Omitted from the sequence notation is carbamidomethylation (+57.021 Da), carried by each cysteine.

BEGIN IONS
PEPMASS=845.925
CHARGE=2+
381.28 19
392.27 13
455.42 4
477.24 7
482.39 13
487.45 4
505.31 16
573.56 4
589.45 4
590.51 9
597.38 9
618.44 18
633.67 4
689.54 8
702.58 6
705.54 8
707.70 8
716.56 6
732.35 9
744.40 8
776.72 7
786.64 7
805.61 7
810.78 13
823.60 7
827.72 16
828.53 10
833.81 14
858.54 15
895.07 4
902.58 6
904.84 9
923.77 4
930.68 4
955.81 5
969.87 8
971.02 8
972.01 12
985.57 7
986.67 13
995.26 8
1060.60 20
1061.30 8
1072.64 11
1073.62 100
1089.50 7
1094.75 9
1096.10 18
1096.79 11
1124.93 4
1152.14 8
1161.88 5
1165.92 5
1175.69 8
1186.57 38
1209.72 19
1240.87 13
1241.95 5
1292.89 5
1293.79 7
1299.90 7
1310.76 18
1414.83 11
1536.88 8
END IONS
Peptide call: YLDLLSQNFDTPEK(+8.01) (99%)
Formula: C70[13C]6H115N15[15N]2O26
Monoisotopic mass: 1689.8341 Da
Intensity explained: 53%
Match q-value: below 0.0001
Protein match: Fructose-1,6-bisphosphatase class 3 (fbp, A6QK04)
Protein positions: 13-26
Taxon: Staphylococcus aureus
Order taken from the database: Y1-L2, P12-E13
Identified fragments:
  381.28 y3
  392.27 b3
  482.39 y4
  487.45 b4-H2O
  505.31 b4
  590.51 a5
  597.38 y5
  618.44 b5
  705.54 b6
  744.40 y6
  805.61 a7
  858.54 y7
  930.68 b8-NH3
  986.67 y8
  1073.62 y9
  1094.75 b9
  1186.57 y10
  1209.72 b10
  1293.79 b11-NH3
  1299.90 y11
  1310.76 b11
  1414.83 y12
  1536.88 b13

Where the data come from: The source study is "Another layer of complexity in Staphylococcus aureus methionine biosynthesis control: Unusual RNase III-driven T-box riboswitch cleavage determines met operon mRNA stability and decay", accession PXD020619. The specimen is from Staphylococcus aureus subsp. aureus str. Newman. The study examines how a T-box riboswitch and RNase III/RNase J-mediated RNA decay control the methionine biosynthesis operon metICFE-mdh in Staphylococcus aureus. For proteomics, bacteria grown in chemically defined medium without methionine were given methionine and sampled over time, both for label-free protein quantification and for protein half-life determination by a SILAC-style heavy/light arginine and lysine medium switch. Peptides were produced with trypsin as the protease. Expect fragment mass errors of up to 0.5 m/z.